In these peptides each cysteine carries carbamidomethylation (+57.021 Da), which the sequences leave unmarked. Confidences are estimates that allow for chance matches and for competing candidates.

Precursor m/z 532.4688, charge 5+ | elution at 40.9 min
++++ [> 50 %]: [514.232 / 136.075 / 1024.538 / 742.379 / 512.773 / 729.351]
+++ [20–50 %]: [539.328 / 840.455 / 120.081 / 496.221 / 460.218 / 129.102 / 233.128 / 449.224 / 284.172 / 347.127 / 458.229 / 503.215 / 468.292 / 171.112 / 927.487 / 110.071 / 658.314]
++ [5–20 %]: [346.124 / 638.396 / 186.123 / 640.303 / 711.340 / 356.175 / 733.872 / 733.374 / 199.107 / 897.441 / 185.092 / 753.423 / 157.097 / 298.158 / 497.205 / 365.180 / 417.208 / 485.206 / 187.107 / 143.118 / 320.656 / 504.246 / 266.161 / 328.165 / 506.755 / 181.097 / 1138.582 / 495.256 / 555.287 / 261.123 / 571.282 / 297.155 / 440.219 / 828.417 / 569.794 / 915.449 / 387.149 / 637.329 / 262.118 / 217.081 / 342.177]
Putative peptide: SSKGGPGSAVSPYPTFNPSSDVAALHK
Certainty: firm, 99%
Modifications: none; Molecular formula: C117H180N32O39; Monoisotopic mass: 2657.3085 Da; Precursor mass error: -0.3 ppm; Cleavages seen: 17 of 26; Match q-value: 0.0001; Source protein: Annexin A1 (ANXA1, P04083); Position in protein: 27-53; Species: Homo sapiens; Measured neutral mass: 2657.308 Da; Residues the ladder does not order: S1-G5, P6-G7, P14-F16, A24-L25, H26-K27
Explained peaks: 110.071 -> H immonium, 120.081 -> F immonium, 129.102 -> y(1)-H2O, 136.075 -> Y immonium, 143.118 -> int AV-CO, 157.097 -> int SP-CO, 171.112 -> int AV, 181.097 -> int PT-H2O, 185.092 -> int SP, 186.123 -> int KG, 187.107 -> int VS, 199.107 -> int PT, 233.128 -> int PY-CO, 261.123 -> int PY, 262.118 -> int FN, 266.161 -> y(2)-H2O, 284.172 -> y(2), 320.656 -> b(8)-H2O^2, 342.177 -> b(4)-H2O, 356.175 -> b(9)-H2O^2, 365.180 -> b(9)^2, 387.149 -> int PSSD, 417.208 -> b(5), 449.224 -> b(11)-H2O^2, 458.229 -> b(11)^2, 460.218 -> int PTFN, 468.292 -> y(4), 495.256 -> y(14)^3, 506.755 -> b(12)^2, 512.773 -> y(10)^2, 539.328 -> y(5), 569.794 -> y(11)^2, 571.282 -> b(7), 638.396 -> y(6), 640.303 -> b(8)-H2O, 658.314 -> b(8), 711.340 -> b(9)-H2O, 729.351 -> b(9), 733.374 -> y(14)-H2O^2, 733.872 -> y(14)-NH3^2, 742.379 -> y(14)^2, 753.423 -> y(7), 828.417 -> b(10), 840.455 -> y(8), 897.441 -> b(11)-H2O, 915.449 -> b(11), 927.487 -> y(9), 1024.538 -> y(10), 1138.582 -> y(11)

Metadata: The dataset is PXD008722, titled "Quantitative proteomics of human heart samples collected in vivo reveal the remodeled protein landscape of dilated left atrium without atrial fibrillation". Organism of origin: Homo sapiens. Experimental condition: material: right atrium biopsy; clinical group: mitral valve regurgitation; fraction: 12. The peptides come from proteins digested with trypsin. These are HCD spectra acquired on Q Exactive.